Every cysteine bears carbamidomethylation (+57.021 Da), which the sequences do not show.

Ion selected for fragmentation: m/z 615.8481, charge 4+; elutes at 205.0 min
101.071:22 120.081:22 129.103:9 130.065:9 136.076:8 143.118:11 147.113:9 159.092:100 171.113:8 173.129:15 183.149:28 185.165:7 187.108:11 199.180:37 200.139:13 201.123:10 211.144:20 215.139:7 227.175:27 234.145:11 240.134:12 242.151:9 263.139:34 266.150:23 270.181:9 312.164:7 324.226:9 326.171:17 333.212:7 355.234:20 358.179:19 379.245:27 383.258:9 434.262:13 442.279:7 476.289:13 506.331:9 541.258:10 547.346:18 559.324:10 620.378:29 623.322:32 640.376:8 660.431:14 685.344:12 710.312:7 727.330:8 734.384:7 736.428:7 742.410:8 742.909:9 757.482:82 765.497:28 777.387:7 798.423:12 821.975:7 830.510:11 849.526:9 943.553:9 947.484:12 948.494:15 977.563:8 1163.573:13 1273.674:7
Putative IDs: {"LLQPPAPIM(ox)PLDTNWPLLTVSK": 0.99}
Modified residues: oxidation on M9
Chemical formula: C115H186N26O31S
Explained intensity: 68%
Taxon: Homo sapiens
Neutral mass: 2459.363 Da
Order taken from the database: P4-A6, P7-I8, P10-L11, D12-N14
Peak annotations:
101.071 22 Q immonium
120.081 22 unknown
129.103 9 y1-H2O
130.065 9 unknown
136.076 8 unknown
143.118 11 unknown
147.113 9 y1
159.092 100 W immonium
171.113 8 unknown
173.129 15 internal TV-CO
183.149 28 internal PI-CO
185.165 7 unknown
187.108 11 internal VS
199.180 37 a2
200.139 13 unknown
201.123 10 internal TV
211.144 20 internal PI
215.139 7 internal LT
227.175 27 b2
234.145 11 y2
240.134 12 unknown
242.151 9 internal LQ
263.139 34 unknown
266.150 23 internal PPA
270.181 9 unknown
312.164 7 unknown
324.226 9 internal PLL
326.171 17 internal PLD
333.212 7 y3
355.234 20 b3
358.179 19 internal PIM(ox)
379.245 27 y7 2+
383.258 9 unknown
434.262 13 y4
442.279 7 unknown
476.289 13 internal PPAPI
506.331 9 unknown
541.258 10 internal PLDTN
547.346 18 y5
559.324 10 unknown
620.378 29 b6
623.322 32 internal PPAPIM(ox)
640.376 8 unknown
660.431 14 y6
685.344 12 unknown
710.312 7 unknown
727.330 8 unknown
734.384 7 unknown
736.428 7 unknown
742.410 8 y13 2+
742.909 9 y13 2+ 13C
757.482 82 y7
765.497 28 unknown
777.387 7 unknown
798.423 12 unknown
821.975 7 unknown
830.510 11 b8
849.526 9 unknown
943.553 9 y8
947.484 12 unknown
948.494 15 unknown
977.563 8 b9
1163.573 13 unknown
1273.674 7 y11

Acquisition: Sampled organism(s): Homo sapiens. Recorded for this sample: material: prostate tissue, FFPE radical prostatectomy; extract: whole cell protein extract, FASP digest; method: super-SILAC spike-in, SAX fractionation, Q Exactive. The protease used was trypsin. Fragmentation | HCD.